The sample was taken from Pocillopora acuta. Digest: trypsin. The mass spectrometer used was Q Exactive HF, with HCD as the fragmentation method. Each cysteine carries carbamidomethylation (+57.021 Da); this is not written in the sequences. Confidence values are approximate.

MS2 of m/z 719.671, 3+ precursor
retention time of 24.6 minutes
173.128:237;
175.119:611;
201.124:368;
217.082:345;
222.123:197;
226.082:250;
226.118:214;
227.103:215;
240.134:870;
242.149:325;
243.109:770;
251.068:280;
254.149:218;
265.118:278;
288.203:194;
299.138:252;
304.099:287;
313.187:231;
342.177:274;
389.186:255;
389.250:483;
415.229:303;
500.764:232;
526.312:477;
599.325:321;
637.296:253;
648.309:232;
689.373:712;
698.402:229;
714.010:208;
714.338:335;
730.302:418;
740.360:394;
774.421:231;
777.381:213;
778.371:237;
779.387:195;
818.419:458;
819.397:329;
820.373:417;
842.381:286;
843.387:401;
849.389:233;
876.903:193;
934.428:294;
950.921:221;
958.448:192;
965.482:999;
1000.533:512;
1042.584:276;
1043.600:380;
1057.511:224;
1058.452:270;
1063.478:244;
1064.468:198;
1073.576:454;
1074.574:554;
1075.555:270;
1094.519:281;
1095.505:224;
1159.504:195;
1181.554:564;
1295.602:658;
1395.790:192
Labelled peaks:
- 175.119: y1
- 240.134: b2-18
- 288.203: y2
- 389.186: b3
- 389.250: y3
- 526.312: y4
- 648.309: b6
- 689.373: y5
- 818.419: y6
- 849.389: y14^2+
- 965.482: y7
- 1063.478: b10
- 1094.519: y8
- 1181.554: y9
- 1295.602: y10
Best match: EKMATSDVNSEFEYHTIR [high, 99%]
Mods: none
Monoisotopic mass: 2155.9844 Da
Matched intensity: 34%
Bond coverage: 13 of 17
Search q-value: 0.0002
From protein: Protein DD3-3 (pdam_00003549, A0A3M6V6G1)
Observed mass: 2155.991 Da